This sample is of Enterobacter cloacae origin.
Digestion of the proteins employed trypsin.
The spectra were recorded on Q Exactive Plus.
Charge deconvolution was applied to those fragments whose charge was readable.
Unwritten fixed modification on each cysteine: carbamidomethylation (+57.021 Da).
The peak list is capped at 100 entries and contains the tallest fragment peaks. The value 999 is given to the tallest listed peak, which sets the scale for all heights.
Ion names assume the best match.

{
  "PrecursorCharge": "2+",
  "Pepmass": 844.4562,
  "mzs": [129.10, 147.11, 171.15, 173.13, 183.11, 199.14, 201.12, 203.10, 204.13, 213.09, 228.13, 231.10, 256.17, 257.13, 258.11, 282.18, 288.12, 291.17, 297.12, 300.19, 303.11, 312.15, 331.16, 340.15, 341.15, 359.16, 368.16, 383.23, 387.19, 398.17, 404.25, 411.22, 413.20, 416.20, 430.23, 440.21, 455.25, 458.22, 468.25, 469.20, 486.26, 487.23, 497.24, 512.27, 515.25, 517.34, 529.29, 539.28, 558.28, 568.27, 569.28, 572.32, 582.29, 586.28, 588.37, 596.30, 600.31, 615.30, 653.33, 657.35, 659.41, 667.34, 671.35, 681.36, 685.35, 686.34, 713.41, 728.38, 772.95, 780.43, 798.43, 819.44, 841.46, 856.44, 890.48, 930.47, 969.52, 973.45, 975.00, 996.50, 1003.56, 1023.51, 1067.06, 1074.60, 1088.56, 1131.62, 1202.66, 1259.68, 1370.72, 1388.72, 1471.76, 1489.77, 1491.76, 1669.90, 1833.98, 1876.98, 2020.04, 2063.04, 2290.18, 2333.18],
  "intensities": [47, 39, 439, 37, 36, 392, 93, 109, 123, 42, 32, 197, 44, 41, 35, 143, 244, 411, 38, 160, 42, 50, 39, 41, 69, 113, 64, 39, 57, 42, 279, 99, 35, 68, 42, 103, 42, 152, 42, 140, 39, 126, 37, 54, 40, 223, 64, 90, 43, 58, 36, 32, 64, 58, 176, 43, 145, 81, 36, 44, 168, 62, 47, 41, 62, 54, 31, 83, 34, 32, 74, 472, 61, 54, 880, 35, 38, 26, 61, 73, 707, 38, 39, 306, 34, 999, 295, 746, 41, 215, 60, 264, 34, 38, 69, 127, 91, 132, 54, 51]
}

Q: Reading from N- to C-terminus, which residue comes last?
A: K, that is, lysine.

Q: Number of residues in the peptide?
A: 18 residues in total.

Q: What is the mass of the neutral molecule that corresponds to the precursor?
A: 1686.898 Da, calculated as (m/z − 1.00728) × 2.

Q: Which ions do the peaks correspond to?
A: {"y1 +K": 147.11, "y2 +G": 204.13, "y3 +S": 291.17, "y4 +L": 404.25, "y5 +L": 517.34, "y6 +A": 588.37, "y7 +A": 659.41, "y8 +C": 819.44, "y9 +A": 890.48, "y10 +L": 1003.56, "y11 +A": 1074.60, "y12 +G": 1131.62, "y13 +A": 1202.66, "y14 +G": 1259.68, "y15 +E": 1388.72, "y16 +T": 1489.77, "b2 +VV": 199.14, "b3 +T": 300.19, "b5 +EG": 486.26, "b8 +AGA": 685.35, "b9 +L": 798.43, "y1-H2O": 129.10, "y11-NH3^2": 529.29, "y15-H2O": 1370.72, "y16-H2O": 1471.76, "b3-H2O": 282.18, "b4-H2O": 411.22, "b5-H2O": 468.25, "b6-H2O": 539.28, "b7-H2O": 596.30, "b8-H2O": 667.34, "b9-H2O": 780.43, "a2": 171.15, "int. VT-CO": 173.13, "int. VT-H2O": 183.11, "int. VT": 201.12, "int. TE-CO": 203.10, "int. TE-H2O": 213.09, "int. TE": 231.10, "int. ALA": 256.17, "int. GAGA": 257.13, "int. EGA": 258.11, "int. TEG": 288.12, "int. ACA": 303.11, "int. TEGA": 359.16, "int. VTEG": 387.19, "int. ALAC": 416.20}

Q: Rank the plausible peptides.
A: VVTEGAGALACAALLSGK
Est. probability: 0.99
Runners-up: none in contention

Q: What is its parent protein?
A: L-threonine dehydratase catabolic TdcB (tdcB, A0A427KR80), residues 279 to 296; number of other genes with the same peptide: 6.

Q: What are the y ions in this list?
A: y1, y2, y3, y4, y5, y6, y7, y8, y9, y10, y11, y12, y13, y14, y15 and y16.